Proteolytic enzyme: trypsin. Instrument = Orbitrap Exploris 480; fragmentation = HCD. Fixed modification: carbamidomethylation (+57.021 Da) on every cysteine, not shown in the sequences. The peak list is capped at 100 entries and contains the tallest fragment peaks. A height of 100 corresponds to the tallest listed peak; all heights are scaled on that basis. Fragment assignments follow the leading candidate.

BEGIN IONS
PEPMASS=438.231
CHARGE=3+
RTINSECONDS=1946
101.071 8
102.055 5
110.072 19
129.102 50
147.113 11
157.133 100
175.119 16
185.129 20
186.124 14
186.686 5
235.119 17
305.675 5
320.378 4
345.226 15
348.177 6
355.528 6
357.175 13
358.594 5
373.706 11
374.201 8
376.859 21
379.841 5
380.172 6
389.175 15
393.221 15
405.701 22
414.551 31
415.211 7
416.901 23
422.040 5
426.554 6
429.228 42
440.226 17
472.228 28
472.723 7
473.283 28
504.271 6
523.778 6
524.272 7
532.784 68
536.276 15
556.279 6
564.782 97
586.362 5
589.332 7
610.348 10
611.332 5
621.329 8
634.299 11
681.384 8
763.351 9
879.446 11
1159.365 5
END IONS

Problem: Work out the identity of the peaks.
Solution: y1 +R 175.119; y3 +AV 345.226; y4 +Q 473.283; y5 +H 610.348; y5++ 305.675; y6 +A 681.384; y8++ +DM(ox) 472.228; y9++ +K 536.276; y10++ +G 564.782; y10+++ 376.859; y11++ +L 621.329; y11+++ 414.551; b2 +AL 185.129; y8-CH4SO 879.446; y8-CH4SO++ 440.226; y10-CH4SO++ 532.784; y10-NH3++ 556.279; y11-CH4SO++ 589.332; a2 157.133; prec-CH4SO+++ 416.901; internal GK 186.124; imm Q 101.071; imm H 110.072

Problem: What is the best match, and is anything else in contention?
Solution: ALGKDM(ox)AHQAVR
P(correct): 99%
Next best: -